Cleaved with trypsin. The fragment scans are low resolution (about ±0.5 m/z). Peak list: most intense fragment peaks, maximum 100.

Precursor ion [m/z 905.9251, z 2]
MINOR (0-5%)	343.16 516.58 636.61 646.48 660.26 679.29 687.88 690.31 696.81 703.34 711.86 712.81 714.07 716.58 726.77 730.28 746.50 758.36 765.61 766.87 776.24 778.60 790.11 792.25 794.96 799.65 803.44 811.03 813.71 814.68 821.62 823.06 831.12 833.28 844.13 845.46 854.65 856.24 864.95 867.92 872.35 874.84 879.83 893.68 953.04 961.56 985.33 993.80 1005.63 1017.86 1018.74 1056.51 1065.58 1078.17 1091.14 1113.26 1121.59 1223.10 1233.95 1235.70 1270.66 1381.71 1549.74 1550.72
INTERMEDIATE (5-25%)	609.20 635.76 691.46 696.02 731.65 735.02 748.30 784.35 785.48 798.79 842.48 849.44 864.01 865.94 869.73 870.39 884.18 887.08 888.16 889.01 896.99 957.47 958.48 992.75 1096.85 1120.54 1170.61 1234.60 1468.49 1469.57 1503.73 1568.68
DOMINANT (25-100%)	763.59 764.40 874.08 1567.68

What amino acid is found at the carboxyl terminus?
K (lysine).

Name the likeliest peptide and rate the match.
#1 LTTNFNYSNM[+15.9949]HEVPK | 0.99

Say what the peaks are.
343.16 = y3; 870.39 = y7; 957.47 = y8; 1120.54 = y9; 1234.60 = y10; 1381.71 = y11; 798.79 = y13(2+); 849.44 = y14(2+); 735.02 = b12(2+); 1567.68 = b13; 1549.74 = b13-H2O; 1550.72 = b13-NH3; 896.99 = p-H2O(2+); 958.48 = y8 13C; 1121.59 = y9 13C; 1235.70 = y10 13C; 1568.68 = b13 13C

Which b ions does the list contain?
b12 and b13.